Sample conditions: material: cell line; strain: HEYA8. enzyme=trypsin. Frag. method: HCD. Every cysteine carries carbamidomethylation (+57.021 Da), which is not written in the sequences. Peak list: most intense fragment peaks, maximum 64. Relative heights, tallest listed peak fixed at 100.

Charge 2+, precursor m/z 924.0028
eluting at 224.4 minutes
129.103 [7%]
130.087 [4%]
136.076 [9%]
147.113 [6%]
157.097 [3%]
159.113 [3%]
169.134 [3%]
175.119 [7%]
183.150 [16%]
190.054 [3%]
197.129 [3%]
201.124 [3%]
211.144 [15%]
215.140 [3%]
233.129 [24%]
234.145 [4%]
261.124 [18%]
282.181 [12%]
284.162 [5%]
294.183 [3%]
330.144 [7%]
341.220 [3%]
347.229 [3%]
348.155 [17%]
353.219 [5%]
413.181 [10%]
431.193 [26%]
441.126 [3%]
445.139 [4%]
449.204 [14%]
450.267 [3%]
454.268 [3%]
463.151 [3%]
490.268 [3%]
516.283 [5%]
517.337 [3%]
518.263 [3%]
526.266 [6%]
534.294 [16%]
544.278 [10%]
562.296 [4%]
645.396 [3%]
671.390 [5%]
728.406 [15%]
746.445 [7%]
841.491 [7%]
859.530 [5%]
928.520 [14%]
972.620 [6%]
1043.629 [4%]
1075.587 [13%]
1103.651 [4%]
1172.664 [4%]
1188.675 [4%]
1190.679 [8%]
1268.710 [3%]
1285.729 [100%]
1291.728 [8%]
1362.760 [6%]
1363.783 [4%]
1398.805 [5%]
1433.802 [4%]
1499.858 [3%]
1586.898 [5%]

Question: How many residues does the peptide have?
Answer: The peptide is 17 residues long.

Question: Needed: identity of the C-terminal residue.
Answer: Arginine (R)

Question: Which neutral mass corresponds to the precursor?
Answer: Subtract 1.00728 from the m/z and multiply the result by 2: 1845.991 Da.

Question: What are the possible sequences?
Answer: PYSTLPIFSLGPSALQR
ID confidence: 0.90

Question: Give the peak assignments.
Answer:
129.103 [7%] ?
130.087 [4%] ?
136.076 [9%] imm Y
147.113 [6%] ?
157.097 [3%] ?
159.113 [3%] ?
169.134 [3%] ?
175.119 [7%] y1
183.150 [16%] int LP-CO
190.054 [3%] ?
197.129 [3%] int TL-H2O
201.124 [3%] int SL
211.144 [15%] int LP
215.140 [3%] int TL
233.129 [24%] a2
234.145 [4%] ?
261.124 [18%] b2
282.181 [12%] ?
284.162 [5%] ?
294.183 [3%] ?
330.144 [7%] b3-H2O
341.220 [3%] ?
347.229 [3%] ?
348.155 [17%] b3
353.219 [5%] ?
413.181 [10%] ?
431.193 [26%] b4-H2O
441.126 [3%] ?
445.139 [4%] ?
449.204 [14%] b4
450.267 [3%] ?
454.268 [3%] ?
463.151 [3%] ?
490.268 [3%] ?
516.283 [5%] ?
517.337 [3%] ?
518.263 [3%] ?
526.266 [6%] ?
534.294 [16%] ?
544.278 [10%] b5-H2O
562.296 [4%] ?
645.396 [3%] ?
671.390 [5%] y6
728.406 [15%] y7
746.445 [7%] ?
841.491 [7%] y8
859.530 [5%] ?
928.520 [14%] y9
972.620 [6%] ?
1043.629 [4%] ?
1075.587 [13%] y10
1103.651 [4%] ?
1172.664 [4%] ?
1188.675 [4%] y11
1190.679 [8%] ?
1268.710 [3%] y12-NH3
1285.729 [100%] y12
1291.728 [8%] ?
1362.760 [6%] ?
1363.783 [4%] ?
1398.805 [5%] y13
1433.802 [4%] ?
1499.858 [3%] y14
1586.898 [5%] y15

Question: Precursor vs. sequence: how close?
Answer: -4.2 ppm, based on a calculated m/z of 924.0067.

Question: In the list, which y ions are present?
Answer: y1, y6, y7, y8, y9, y10, y11, y12, y13, y14 and y15.